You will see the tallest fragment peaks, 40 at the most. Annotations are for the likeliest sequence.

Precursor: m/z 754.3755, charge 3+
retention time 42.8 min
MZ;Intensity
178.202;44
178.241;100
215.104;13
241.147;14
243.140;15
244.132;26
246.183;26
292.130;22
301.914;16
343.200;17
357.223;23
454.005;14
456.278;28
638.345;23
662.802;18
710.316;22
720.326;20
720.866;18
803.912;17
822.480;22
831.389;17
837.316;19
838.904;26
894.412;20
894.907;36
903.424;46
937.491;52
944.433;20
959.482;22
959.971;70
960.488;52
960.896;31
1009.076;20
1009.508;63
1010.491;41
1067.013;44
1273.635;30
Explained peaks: 246.18 y(2) +VK, 638.35 y(5) +TYQ, 822.48 y(7) +AI, 959.48 y(8) +D(+21.98), 1273.64 y(11) +NSI, 838.90 y(15)^2, 903.42 y(16)^2 +E, 959.97 y(17)^2 +L, 1009.51 y(18)^2 +V, 1067.01 y(19)^2 +D, 244.13 b(2) +KD, 343.20 b(3) +V, 456.28 b(4) +L, 720.33 b(13)^2, 944.43 b(17)^2, 894.41 y(16)-H2O^2, 894.91 y(16)-NH3^2, 215.10 internal DV, 292.13 internal YQ
ID: KDVLEANSMNSIDAITYQVK plus a sodium ion in place of a proton (+21.982 Da), site not determined
Confidence: good, 90%

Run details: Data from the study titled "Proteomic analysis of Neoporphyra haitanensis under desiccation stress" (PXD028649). The sample is from Pyropia haitanensis. Recorded for this sample: material: thalli; treatment: hydrated (control). The enzyme used for digestion was trypsin. The instrument was Orbitrap Fusion Lumos, and the fragmentation method was HCD.